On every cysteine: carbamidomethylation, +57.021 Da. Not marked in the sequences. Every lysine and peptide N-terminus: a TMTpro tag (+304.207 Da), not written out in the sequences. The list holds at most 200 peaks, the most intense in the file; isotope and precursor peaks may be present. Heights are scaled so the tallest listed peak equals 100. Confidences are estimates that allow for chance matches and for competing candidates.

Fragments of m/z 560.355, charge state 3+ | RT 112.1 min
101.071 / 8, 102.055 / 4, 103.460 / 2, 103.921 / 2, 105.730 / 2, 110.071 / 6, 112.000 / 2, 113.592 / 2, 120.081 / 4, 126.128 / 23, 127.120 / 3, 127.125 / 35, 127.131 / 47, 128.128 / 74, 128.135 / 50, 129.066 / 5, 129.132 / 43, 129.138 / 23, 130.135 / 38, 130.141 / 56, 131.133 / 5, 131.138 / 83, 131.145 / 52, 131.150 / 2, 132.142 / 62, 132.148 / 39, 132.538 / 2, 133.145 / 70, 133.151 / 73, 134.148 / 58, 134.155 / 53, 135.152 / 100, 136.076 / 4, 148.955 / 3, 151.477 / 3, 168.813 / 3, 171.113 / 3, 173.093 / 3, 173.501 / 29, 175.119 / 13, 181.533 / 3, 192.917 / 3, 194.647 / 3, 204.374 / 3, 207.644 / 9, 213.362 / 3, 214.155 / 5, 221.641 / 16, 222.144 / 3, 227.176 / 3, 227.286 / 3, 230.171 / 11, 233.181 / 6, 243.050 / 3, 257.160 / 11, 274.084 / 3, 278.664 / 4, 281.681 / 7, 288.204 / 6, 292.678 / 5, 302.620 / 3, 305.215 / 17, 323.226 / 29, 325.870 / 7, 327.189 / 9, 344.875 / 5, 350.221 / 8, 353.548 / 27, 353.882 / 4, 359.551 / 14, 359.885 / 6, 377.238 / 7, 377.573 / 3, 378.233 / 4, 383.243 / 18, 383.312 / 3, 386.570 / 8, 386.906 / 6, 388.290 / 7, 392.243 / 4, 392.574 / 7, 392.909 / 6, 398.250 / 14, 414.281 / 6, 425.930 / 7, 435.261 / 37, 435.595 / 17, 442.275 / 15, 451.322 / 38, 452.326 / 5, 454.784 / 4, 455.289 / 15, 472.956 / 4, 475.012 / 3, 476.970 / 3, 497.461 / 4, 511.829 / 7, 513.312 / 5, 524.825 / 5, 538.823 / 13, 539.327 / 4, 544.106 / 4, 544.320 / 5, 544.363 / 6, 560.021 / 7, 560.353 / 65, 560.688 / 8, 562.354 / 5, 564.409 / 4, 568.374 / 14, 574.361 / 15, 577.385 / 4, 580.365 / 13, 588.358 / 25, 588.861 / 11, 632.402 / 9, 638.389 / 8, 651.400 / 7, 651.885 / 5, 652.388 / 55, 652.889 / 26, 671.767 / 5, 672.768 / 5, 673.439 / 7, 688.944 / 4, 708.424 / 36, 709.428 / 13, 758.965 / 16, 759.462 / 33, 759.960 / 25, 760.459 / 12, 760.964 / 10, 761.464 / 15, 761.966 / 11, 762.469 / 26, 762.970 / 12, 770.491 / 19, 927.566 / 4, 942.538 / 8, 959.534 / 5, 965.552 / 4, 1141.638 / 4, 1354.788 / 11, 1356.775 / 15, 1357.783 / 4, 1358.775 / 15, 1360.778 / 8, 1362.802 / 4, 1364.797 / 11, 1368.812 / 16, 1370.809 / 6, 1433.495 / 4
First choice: KGDIIQLQR
ID confidence: 90%
Chemical formula: C62[13C]14H133N17[15N]4O20 | Intensity explained: 53% | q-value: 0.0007 | From protein: Bifunctional glutamate/proline--tRNA ligase (Eprs1, Q8CGC7)
Assignments: y1 (175.12) | y4 (544.32) | y6 (770.49) | y8 (942.54) | b3^2+ (455.29) | b4^2+ (511.83) | b5^2+ (568.37) | b6^2+ (632.40) | b7^2+ (688.94) | y3-18 (398.25) | y6-17^2+ (377.24) | precursor^3+ (560.35) | imm Q (101.07) | cleaved tag (305.22) | reporter ion (126.13) | reporter ion (127.12) | reporter ion (127.13) | reporter ion (127.13) | reporter ion (128.13) | reporter ion (128.14) | reporter ion (129.13) | reporter ion (129.14) | reporter ion (130.14) | reporter ion (130.14) | reporter ion (131.13) | reporter ion (131.14) | reporter ion (131.15) | reporter ion (131.15) | reporter ion (132.14) | reporter ion (132.15) | reporter ion (133.15) | reporter ion (133.15) | reporter ion (134.15) | reporter ion (134.16) | reporter ion (135.15) | precursor^3+ iso1 (560.69)

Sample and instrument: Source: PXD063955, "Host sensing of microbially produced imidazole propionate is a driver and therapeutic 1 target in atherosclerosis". Taxon: Mus musculus. Protease for the digest: trypsin. Tandem mass spectra were obtained on Orbitrap Fusion by means of HCD fragmentation.